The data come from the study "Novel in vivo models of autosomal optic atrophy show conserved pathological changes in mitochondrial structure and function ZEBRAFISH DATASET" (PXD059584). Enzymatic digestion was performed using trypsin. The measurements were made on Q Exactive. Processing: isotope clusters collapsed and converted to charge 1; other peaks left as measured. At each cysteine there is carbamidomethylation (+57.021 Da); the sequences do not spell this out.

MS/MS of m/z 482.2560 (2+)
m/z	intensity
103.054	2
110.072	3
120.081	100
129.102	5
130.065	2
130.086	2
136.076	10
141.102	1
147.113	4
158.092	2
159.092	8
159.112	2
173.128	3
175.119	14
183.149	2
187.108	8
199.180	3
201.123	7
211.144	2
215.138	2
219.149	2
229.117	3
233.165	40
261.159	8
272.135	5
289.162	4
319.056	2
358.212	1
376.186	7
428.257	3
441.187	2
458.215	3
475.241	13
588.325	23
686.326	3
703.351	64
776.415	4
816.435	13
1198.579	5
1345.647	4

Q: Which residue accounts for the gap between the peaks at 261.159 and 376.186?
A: Spacing 115.027 -> aspartate (D), residue mass 115.027.

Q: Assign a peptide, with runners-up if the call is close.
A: FLDLWNR (very strong, 99%)

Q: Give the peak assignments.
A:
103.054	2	none
110.072	3	none
120.081	100	imm F
129.102	5	none
130.065	2	none
130.086	2	none
136.076	10	none
141.102	1	none
147.113	4	none
158.092	2	y1-NH3
159.092	8	imm W
159.112	2	none
173.128	3	none
175.119	14	y1
183.149	2	none
187.108	8	none
199.180	3	none
201.123	7	int(LD-CO)
211.144	2	none
215.138	2	none
219.149	2	none
229.117	3	int(LD)
233.165	40	a2
261.159	8	b2
272.135	5	y2-NH3
289.162	4	y2
319.056	2	none
358.212	1	none
376.186	7	b3
428.257	3	none
441.187	2	none
458.215	3	y3-NH3
475.241	13	y3
588.325	23	y4
686.326	3	y5-NH3
703.351	64	y5
776.415	4	none
816.435	13	y6
1198.579	5	none
1345.647	4	none

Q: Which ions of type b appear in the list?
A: b2 and b3.

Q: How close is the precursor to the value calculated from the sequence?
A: Theoretical m/z 482.2560; mass error 0.0 ppm.